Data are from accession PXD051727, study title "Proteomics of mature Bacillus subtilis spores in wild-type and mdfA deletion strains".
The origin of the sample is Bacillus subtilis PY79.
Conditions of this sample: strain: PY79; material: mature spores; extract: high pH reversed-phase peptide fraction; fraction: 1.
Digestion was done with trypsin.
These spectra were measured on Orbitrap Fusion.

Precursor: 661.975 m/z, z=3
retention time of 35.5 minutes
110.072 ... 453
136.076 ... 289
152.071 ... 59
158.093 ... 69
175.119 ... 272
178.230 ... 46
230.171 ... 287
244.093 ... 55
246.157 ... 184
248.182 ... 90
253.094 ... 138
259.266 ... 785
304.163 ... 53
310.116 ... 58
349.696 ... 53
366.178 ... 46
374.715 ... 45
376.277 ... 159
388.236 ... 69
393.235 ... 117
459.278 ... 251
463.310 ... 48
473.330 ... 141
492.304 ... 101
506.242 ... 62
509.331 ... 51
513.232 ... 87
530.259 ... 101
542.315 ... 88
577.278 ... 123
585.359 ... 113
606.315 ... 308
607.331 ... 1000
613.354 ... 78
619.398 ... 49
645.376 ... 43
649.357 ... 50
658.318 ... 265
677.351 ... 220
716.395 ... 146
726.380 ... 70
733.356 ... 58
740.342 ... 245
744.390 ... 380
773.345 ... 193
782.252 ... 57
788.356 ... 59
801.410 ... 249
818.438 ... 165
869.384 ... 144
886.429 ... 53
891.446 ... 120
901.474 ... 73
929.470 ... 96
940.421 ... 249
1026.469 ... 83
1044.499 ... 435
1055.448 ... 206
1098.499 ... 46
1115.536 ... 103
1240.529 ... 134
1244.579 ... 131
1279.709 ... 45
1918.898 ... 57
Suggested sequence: (tmt)-YVDHGQDAEYAMEAR [0.99]
Modifications: a TMT 6/10/11-plex tag on the N-terminus | Theoretical neutral mass: 1982.8995 Da | Explained intensity: 59% | Backbone bonds with an ion: 13 of 14 | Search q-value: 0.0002 | Protein: Quinol oxidase subunit 2 (qoxA, P34957) | Protein's organism: Bacillus subtilis | Measured neutral mass: 1982.903 Da | Stretches of unproven order: M12-E13
Matched peaks: 110.072: immonium H, 136.076: immonium Y, 158.093: y1-NH3, 175.119: y1, 230.171: cleaved tag, 244.093: internal QD, 246.157: y2, 253.094: internal DH, 310.116: internal DHG, 393.235: b1, 492.304: b2, 506.242: y4, 577.278: y5, 607.331: b3, 716.395: a4, 726.380: b4-H2O, 740.342: y6, 744.390: b4, 801.410: b5, 869.384: y7, 901.474: a6, 929.470: b6, 940.421: y8, 1044.499: b7, 1055.448: y9, 1098.499: b8-NH3, 1115.536: b8, 1240.529: y11, 1244.579: b9